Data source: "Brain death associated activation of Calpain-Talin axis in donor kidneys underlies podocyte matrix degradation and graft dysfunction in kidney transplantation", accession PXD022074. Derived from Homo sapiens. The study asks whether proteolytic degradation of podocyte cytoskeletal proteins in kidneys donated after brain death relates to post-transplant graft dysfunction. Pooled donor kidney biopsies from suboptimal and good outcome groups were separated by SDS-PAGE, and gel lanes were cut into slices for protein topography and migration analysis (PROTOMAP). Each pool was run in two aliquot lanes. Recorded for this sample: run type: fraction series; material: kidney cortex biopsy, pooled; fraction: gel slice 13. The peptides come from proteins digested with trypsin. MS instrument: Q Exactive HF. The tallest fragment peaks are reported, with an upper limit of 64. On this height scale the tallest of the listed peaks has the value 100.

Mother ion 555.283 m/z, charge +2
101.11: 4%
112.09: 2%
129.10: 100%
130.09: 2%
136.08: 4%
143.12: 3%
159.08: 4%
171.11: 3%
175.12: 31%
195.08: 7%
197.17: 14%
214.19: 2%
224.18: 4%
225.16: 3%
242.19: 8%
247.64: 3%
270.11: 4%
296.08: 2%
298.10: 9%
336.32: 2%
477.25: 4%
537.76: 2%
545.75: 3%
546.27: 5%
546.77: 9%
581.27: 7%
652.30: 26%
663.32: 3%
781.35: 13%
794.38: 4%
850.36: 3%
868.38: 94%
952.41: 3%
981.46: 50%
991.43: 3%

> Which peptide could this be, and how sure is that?
KLSEAYNER
Match confidence: very strong

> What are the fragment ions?
ion	m/z
y7	868.38
y8	981.46
y1	175.12
y5	652.30
y6	781.35
p-NH3++	546.77
b2	242.19
y4	581.27
b2-H2O	224.18
a1	101.11
imm Y	136.08
y7-H2O	850.36
b2-NH3	225.16
a2	214.19
imm R-NH3	112.09

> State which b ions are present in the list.
b2.

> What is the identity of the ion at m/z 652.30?
Ion: y5. m/z: 652.30. Corresponds to the last 5 residues (AYNER), charge 1+.

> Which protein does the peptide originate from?
O-phosphoseryl-tRNA(Sec) selenium transferase (SEPSECS, Q9HD40), residues 354 to 362.

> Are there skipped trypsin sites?
1 missed, following K1.